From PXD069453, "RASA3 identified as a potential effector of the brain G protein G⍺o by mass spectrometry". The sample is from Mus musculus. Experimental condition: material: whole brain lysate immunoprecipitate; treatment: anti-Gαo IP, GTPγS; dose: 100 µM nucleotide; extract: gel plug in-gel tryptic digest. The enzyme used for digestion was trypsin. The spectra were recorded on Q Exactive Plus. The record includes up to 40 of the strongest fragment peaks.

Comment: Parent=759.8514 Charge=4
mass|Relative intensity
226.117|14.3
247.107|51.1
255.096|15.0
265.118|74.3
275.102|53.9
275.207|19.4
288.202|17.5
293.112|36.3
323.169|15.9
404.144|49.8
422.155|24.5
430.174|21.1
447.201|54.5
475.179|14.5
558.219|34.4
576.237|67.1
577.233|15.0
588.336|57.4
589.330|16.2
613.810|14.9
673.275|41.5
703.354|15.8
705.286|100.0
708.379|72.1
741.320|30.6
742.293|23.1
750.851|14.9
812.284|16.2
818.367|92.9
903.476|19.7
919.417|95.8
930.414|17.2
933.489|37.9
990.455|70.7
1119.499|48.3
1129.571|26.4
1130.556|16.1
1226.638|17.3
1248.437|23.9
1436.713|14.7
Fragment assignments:
275.207	y2 +KK
588.336	y5 +PTD
703.354	y6 +D
903.476	y8 +SL
1129.571	y10 +PE
1226.638	y11 +P
613.810	y11++
Proposed peptides:
  AESSC[+57.0215]KPSNSGGGANKDYPPESLDPTDKK	possible
Measured neutral mass: 3035.376 Da